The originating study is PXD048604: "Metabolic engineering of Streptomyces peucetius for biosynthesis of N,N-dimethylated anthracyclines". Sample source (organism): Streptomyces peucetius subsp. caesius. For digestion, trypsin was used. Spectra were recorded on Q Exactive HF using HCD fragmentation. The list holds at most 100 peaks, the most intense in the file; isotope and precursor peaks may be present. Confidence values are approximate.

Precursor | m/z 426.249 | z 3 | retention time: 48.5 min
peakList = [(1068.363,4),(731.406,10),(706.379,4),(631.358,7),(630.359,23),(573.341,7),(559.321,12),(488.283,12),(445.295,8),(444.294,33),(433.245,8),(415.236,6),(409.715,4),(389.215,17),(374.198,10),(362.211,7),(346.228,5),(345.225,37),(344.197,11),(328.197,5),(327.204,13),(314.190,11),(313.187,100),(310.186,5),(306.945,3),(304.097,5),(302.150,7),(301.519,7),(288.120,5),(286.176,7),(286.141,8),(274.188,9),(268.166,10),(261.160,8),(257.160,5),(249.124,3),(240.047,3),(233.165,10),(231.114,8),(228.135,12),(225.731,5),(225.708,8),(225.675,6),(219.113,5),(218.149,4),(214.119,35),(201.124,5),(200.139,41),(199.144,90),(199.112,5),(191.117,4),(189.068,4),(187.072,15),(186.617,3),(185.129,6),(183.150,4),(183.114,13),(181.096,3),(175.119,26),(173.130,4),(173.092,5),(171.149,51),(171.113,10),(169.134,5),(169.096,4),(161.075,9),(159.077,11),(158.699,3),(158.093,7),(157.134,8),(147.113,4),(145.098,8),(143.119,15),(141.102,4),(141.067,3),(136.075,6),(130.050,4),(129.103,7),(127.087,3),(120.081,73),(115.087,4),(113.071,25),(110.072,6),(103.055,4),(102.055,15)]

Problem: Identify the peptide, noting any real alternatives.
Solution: IFTALTGEVAVR
Conf.: confident
Alternative assignments: none

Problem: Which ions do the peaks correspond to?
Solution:
* 102.055 = imm E
* 120.081 = imm F
* 158.093 = y1-NH3
* 175.119 = y1
* 233.165 = a2
* 257.160 = y2-NH3
* 261.160 = b2
* 268.166 = internal TAL-H2O
* 274.188 = y2
* 286.141 = internal GEV
* 286.176 = internal TAL
* 288.120 = internal TGE
* 328.197 = y3-NH3
* 344.197 = b3-H2O
* 345.225 = y3
* 346.228 = y3 M+1
* 362.211 = b3
* 415.236 = b4-H2O
* 433.245 = b4
* 444.294 = y4
* 445.295 = y4 M+1
* 573.341 = y5
* 630.359 = y6
* 631.358 = y6 M+1
* 731.406 = y7
Another precursor seems to contribute: GMDAVVFAVGNAK/3 at m/z 426.89, with y1 147.113, b2 189.068, y2 218.149, b3 304.097, y4 389.215, y5 488.283, y6 559.321